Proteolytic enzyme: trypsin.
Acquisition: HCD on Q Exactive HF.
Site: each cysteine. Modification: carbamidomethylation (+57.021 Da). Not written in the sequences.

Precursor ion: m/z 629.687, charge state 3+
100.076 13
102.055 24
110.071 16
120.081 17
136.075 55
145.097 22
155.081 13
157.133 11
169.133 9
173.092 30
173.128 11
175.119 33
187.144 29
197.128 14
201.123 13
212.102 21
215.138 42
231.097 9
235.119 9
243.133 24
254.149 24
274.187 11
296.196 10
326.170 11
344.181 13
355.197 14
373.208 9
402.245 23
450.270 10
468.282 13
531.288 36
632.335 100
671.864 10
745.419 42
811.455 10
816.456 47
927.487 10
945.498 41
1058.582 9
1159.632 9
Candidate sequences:
1) ATVTLLETLEALTEQVR | 99%
PTMs: none
Chemical formula: C82H143N21O29
Monoisotopic mass: 1886.0361 Da
Explained intensity: 79%
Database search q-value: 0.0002
Precursor neutral mass: 1886.039 Da
Explained peaks:
100.076 13 n/a
102.055 24 imm. E
110.071 16 n/a
120.081 17 n/a
136.075 55 n/a
145.097 22 a2
155.081 13 b2-H2O
157.133 11 n/a
169.133 9 n/a
173.092 30 b2
173.128 11 int(TV-CO)
175.119 33 y1
187.144 29 int(TL-CO)
197.128 14 int(TL-H2O)
201.123 13 int(TV)
212.102 21 n/a
215.138 42 int(TL)
231.097 9 int(ET)
235.119 9 n/a
243.133 24 int(LE)
254.149 24 b3-H2O
274.187 11 y2
296.196 10 n/a
326.170 11 int(LET-H2O)
344.181 13 int(LET)
355.197 14 b4-H2O
373.208 9 b4
402.245 23 y3
450.270 10 n/a
468.282 13 b5-H2O
531.288 36 y4
632.335 100 y5
671.864 10 n/a
745.419 42 y6
811.455 10 b8-H2O
816.456 47 y7
927.487 10 y8-H2O
945.498 41 y8
1058.582 9 y9
1159.632 9 y10